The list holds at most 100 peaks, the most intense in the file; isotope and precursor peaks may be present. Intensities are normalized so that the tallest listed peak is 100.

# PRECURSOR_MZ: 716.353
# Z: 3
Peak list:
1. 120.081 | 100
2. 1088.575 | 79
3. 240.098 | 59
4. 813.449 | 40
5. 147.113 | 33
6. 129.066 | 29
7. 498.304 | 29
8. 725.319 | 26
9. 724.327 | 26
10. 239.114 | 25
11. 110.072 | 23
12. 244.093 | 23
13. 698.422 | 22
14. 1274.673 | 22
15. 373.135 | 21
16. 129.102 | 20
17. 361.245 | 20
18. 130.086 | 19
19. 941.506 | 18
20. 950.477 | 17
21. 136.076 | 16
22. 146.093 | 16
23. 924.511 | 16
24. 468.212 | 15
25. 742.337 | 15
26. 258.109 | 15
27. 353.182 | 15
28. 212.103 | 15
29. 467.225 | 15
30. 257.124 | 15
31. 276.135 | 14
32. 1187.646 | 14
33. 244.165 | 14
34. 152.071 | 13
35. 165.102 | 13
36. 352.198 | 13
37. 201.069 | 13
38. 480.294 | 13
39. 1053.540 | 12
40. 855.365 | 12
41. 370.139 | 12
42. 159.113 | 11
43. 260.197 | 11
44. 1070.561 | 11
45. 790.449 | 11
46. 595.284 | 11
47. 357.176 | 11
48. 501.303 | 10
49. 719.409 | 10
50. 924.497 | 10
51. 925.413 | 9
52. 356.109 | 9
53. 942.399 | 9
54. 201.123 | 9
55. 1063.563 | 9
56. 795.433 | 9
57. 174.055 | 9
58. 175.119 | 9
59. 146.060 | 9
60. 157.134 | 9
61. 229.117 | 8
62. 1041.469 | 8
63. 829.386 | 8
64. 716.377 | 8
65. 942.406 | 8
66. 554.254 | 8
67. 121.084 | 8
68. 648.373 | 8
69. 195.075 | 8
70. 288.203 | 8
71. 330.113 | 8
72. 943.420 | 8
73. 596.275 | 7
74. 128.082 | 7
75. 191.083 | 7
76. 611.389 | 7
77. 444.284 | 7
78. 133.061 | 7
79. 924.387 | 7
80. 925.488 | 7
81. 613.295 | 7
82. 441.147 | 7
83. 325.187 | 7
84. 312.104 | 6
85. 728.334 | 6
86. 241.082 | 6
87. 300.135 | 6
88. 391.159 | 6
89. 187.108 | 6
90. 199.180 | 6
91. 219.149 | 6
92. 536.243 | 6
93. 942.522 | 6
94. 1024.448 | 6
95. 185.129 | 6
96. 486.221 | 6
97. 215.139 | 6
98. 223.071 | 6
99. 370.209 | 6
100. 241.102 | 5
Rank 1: QQLDQEMSVFQDSLHTLK - secure, 99%
Modified residues: none | Formula: C92H147N25O32S | Calculated mass: 2146.0365 Da | Explained intensity: 63% | Protein match: Prefoldin subunit 5 (LOC118269996, A0A2H1W8K1) | Position in protein: 30-47 | Precursor neutral mass: 2146.037 Da | Order taken from the database: D4-Q5
Peak identities:
imm F 120.081
y9 1088.575
b2-17 240.098
y7 813.449
y1 147.113
y4 498.304
b6-18 724.327
b2-18 239.114
imm H 110.072
int. DQ 244.093
y6 698.422
y11 1274.673
int. DQE 373.135
y1-18 129.102
y3 361.245
y1-17 130.086
y8 941.506
b4-17 468.212
b6 742.337
int. QE 258.109
b3-17 353.182
b4-18 467.225
b2 257.124
int. FQ 276.135
y10 1187.646
b3-18 352.198
y4-18 480.294
b7-18 855.365
int. SV-28 159.113
y2 260.197
y9-18 1070.561
b5-18 595.284
int. QLD 357.176
b8-18 942.399
int. SL 201.123
y7-18 795.433
int. LD 229.117
b9-18 1041.469
imm F 13C 121.084
y5 611.389
b5 613.295
int. FQD 391.159
int. SV 187.108
int. LDQE 486.221
int. TL 215.139
b3 370.209
b2-17 13C 241.102

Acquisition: Species in the dataset: Spodoptera frugiperda and Trichoplusia ni. Peptides were generated by digestion with trypsin. Fragments with a clear isotope pattern were recalculated as singly charged ions.